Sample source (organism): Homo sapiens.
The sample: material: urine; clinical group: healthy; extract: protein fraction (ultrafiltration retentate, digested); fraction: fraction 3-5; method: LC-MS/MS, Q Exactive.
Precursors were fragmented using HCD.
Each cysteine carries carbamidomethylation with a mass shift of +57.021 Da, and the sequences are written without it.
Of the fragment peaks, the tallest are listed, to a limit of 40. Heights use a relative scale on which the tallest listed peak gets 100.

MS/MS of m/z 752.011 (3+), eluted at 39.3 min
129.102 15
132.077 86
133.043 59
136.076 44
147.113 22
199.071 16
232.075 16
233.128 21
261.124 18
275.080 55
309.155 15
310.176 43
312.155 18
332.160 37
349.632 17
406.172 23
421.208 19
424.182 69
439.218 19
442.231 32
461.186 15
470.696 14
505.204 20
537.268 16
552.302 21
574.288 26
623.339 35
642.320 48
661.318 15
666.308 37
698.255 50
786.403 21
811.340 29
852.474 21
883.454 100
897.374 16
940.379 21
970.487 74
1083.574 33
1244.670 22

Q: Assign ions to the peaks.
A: {"147.113": "y1 +K", "310.176": "y2 +Y", "439.218": "y3 +E", "552.302": "y4 +L", "623.339": "y5 +A", "786.403": "y6 +Y", "883.454": "y7 +P", "442.231": "y7(2+)", "970.487": "y8 +S", "1083.574": "y9 +L", "275.080": "b2 +NC", "698.255": "b6", "811.340": "b7 +L", "940.379": "b8 +E", "129.102": "y1-H2O", "421.208": "y3-H2O", "232.075": "int(CA)", "233.128": "int(PY-CO)", "261.124": "int(PY)", "309.155": "int(PPN)", "332.160": "int(PYA)", "424.182": "int(PPND)", "537.268": "int(PPNDL)", "574.288": "int(PYALE)", "666.308": "int(PPNDLE)", "133.043": "imm. C(cam)", "136.076": "imm. Y"}

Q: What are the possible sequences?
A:
* NCPPNDLECALSPYALEYK [almost certain]

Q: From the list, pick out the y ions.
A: y1, y2, y3, y4, y5, y6, y7, y8 and y9.